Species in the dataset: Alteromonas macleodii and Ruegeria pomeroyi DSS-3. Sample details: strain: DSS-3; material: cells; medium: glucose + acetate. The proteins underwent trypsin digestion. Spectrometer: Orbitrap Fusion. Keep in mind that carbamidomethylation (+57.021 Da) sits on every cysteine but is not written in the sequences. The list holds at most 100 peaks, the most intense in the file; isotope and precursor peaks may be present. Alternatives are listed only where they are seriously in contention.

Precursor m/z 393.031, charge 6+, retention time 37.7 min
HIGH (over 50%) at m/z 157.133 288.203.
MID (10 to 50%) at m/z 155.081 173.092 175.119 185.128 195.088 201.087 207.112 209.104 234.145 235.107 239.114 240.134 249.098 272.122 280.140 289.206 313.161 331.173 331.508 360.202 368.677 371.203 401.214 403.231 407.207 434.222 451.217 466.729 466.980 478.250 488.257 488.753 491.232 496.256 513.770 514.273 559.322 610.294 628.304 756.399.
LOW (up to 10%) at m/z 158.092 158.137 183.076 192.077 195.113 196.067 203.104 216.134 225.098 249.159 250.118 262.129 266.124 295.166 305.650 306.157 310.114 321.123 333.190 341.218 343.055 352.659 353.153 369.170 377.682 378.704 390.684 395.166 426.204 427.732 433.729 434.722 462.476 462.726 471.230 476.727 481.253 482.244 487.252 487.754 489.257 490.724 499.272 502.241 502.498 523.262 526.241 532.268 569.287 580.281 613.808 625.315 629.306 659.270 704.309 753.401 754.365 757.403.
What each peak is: a2 = 157.133; y2 = 234.145; b4-H2O = 401.214; y5 = 628.304; y6 = 756.399; b2 = 185.128; y7-NH3++ = 434.222; y3 = 371.203; y9++ = 513.770; y5-H2O = 610.294; internal AEA = 272.122; internal AAH = 280.140; y8++ = 478.250; y9++ isotope = 514.273; internal AHG = 266.124; y5 isotope = 629.306; y11++ = 613.808; a2 isotope = 158.137; y7-H2O++ = 433.729; y2-H2O = 216.134; internal HGD = 310.114; y6 isotope = 757.403; y10-H2O++ = 569.287; internal QHS = 353.153; internal KEQH = 523.262; internal EQH = 395.166; y6++ = 378.704; y5-H2O++ = 305.650; y4-H2O = 481.253; y7-NH3++ isotope = 434.722
Top hit: ALYAAHGDKAEAEAAQKEQHSK
Conf.: 0.90
Elemental formula: C100H157N31O35 | Calculated mass: 2352.1458 Da | Backbone bonds with an ion: 8 of 21 | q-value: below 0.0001 | From protein: Uncharacterized protein (SPO1438, Q5LTH6) | Protein positions: 41-62 | Protein's organism: Ruegeria pomeroyi | Order not shown by the fragments: A1-L2, Y3-E11, A12-E13, A15-Q16, E18-Q19, S21-K22